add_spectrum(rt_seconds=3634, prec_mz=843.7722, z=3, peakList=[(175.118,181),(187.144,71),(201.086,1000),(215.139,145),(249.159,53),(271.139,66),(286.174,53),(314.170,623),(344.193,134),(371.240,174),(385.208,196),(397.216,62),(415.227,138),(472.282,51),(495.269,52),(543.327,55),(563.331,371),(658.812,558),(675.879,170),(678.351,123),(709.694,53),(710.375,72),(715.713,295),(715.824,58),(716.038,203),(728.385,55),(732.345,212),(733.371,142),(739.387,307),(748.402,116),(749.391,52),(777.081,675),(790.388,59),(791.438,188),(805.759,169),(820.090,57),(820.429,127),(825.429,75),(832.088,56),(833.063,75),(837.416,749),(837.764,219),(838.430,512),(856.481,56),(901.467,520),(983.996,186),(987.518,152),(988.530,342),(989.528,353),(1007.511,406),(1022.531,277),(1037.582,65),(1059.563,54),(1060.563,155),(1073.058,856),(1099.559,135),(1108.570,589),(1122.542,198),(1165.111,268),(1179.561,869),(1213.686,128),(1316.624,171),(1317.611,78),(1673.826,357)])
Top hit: AELATK(gg)KPLFHGDSEIDQLFR
ID confidence: very strong
Modifications: a diglycine remnant of ubiquitin on K6
Molecular formula: C113H177N31O35
Monoisotopic mass: 2528.3023 Da
Precursor mass error: -3.0 ppm
Matched intensity: 77%
Cleavages seen: 16 of 20
Residues whose order the peaks leave open: P8-L9, S14-E15, Q18-F20
Ion assignments:
175.12 → y1
201.09 → b2
286.17 → a3
314.17 → b3
344.19 → int. TK(gg)
371.24 → int. K(gg)K
385.21 → b4
397.22 → int. ATK(gg)-H2O
415.23 → int. ATK(gg)
495.27 → int. PLFH
543.33 → int. ATK(gg)K
563.33 → y4
658.81 → y11(2+)
675.88 → b11(2+)
678.35 → y5
710.38 → b6-H2O
728.39 → b6
732.35 → y12(2+)
739.39 → y18(3+)
777.08 → y19(3+)
791.44 → y6
820.09 → y20(3+)
820.43 → y20(3+) isotope
837.42 → y14(2+)
837.76 → precursor-H2O(3+)
856.48 → b7
901.47 → y15(2+)
984.00 → b17(2+)
1007.51 → y8
1022.53 → y16(2+)
1073.06 → y17(2+)
1099.56 → y18-H2O(2+)
1108.57 → y18(2+)
1122.54 → y9
1165.11 → y19(2+)
1179.56 → y10
1213.69 → b10
1316.62 → y11
1673.83 → y14

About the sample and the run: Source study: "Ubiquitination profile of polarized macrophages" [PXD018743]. Sampled organism(s): Mus musculus. Experimental condition: material: macrophages; treatment: vehicle (PBS); extract: K-ε-GG ubiquitin remnant peptide enrichment. Digestion enzyme: trypsin. The mass spectrometer used was Q Exactive, with HCD as the fragmentation method.